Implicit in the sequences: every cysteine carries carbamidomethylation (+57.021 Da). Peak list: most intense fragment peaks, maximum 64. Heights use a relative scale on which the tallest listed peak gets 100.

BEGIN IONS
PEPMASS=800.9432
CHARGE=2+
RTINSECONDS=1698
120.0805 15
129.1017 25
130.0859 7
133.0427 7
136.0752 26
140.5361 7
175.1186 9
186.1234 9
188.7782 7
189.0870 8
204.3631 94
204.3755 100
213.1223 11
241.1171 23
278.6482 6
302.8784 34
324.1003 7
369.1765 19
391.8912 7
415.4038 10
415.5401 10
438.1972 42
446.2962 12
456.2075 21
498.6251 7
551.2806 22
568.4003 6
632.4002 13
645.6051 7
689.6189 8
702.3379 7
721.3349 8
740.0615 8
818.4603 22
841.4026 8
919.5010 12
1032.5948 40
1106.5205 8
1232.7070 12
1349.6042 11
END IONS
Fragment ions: {"y4": 446.2962, "y6 +SV": 632.4002, "y8 +GE": 818.4603, "y9 +T": 919.5010, "y10 +L": 1032.5948, "y12 +SI": 1232.7070, "b2 +[Delta:H(2)C(2)]-VD": 241.1171, "b3 +Q": 369.1765, "b4 +S": 456.2075, "y1-H2O": 129.1017, "y1-NH3": 130.0859, "b4-H2O": 438.1972, "b5-H2O": 551.2806, "a2": 213.1223}
Leading candidate: [Delta:H(2)C(2)]-VDQSILTGESVSVIK (90%)
PTMs: an acetaldehyde adduct on the N-terminus
Calculated monoisotopic mass: 1599.8720 Da
Precursor error: -0.1 ppm
Explained intensity: 39%
Backbone bonds with an ion: 8 of 14
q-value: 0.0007
Precursor neutral mass: 1599.872 Da

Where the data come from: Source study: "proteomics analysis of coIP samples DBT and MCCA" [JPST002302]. Taxon: Mus musculus. Recorded for this sample: genotype: wild type; treatment: IgG control pull-down. enzyme=trypsin. Fragmentation by HCD; spectra measured on Q Exactive.